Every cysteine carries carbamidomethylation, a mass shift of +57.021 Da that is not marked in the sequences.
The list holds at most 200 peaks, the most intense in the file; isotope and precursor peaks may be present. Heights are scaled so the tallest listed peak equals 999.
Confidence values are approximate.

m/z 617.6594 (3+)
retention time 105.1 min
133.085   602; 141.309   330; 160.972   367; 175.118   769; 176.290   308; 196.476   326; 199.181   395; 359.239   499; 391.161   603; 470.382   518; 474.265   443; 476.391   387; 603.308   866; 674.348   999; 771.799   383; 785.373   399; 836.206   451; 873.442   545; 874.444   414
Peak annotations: 175.12 y1, 359.24 y3, 474.27 y4, 603.31 y5, 674.35 y6, 873.44 y8, 391.16 b3, 785.37 y7-NH3, 874.44 y8 isotope
Matches: {"FQDLLTIFAQAEDALR": "90%"}
Molecular formula: C84H131N21O26
Precursor mass error: -0.6 ppm
Explained intensity: 58%
Bonds covered: 7 of 15
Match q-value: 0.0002
From protein: DNA polymerase III subunit gamma/tau (dnaX, A0A0K2G706)
Location: 329-344

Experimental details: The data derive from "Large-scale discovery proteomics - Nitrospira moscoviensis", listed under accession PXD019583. Taxonomy: Nitrospira moscoviensis. Conditions of this sample: run type: fraction series; strain: M-1; genome: NZ_CP011801.1; material: cells; medium: NOB mineral salts medium with nitrite; setting: membrane bioreactor, steady state; extract: soluble protein fraction, high pH reversed-phase fractionated; fraction: high pH fraction 7. Proteins were digested with trypsin. Analysis was carried out on Q Exactive.